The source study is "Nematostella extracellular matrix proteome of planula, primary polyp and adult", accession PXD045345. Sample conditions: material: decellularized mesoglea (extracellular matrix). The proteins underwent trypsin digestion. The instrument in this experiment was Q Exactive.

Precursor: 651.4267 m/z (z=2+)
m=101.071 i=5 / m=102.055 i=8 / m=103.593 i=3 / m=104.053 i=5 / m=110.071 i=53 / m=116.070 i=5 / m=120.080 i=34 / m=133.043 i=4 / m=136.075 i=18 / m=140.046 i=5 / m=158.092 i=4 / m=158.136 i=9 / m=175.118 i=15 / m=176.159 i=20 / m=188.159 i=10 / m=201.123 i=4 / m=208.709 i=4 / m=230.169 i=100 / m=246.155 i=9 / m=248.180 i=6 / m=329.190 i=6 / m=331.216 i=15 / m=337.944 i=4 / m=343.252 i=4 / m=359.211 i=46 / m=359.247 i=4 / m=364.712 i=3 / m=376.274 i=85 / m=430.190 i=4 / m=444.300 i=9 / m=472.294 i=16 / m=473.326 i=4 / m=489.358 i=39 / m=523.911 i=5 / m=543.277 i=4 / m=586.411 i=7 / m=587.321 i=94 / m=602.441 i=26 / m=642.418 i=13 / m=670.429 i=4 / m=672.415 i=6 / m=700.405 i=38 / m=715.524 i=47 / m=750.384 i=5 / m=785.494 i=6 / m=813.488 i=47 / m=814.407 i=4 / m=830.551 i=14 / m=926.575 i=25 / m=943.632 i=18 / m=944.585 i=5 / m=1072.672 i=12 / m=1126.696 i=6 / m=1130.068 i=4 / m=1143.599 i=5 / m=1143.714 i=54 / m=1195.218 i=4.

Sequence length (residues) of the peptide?
It has 7 residues.

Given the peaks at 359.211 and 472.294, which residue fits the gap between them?
The interval measures 113.083 and matches leucine or isoleucine (L/I), residue mass 113.084.

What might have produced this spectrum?
[TMT6plex]-ELDLLIK[TMT6plex] (prob. 99%)

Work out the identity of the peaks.
- y1 +K[TMT6plex], 376.27
- y2 +I, 489.36
- y3 +L, 602.44
- y4 +L, 715.52
- y5 +D, 830.55
- y6 +L, 943.63
- b1 +[TMT6plex]-E, 359.21
- b2 +L, 472.29
- b3 +D, 587.32
- b4 +L, 700.41
- b5 +L, 813.49
- b6 +I, 926.58
- y1-NH3, 359.25
- a1, 331.22
- a2, 444.30
- a5, 785.49
- prec-H2O²⁺, 642.42
- Imm-E, 102.06
- tag ion, 230.17

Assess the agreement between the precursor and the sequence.
The m/z calculates to 651.4259, so the error is +1.3 ppm.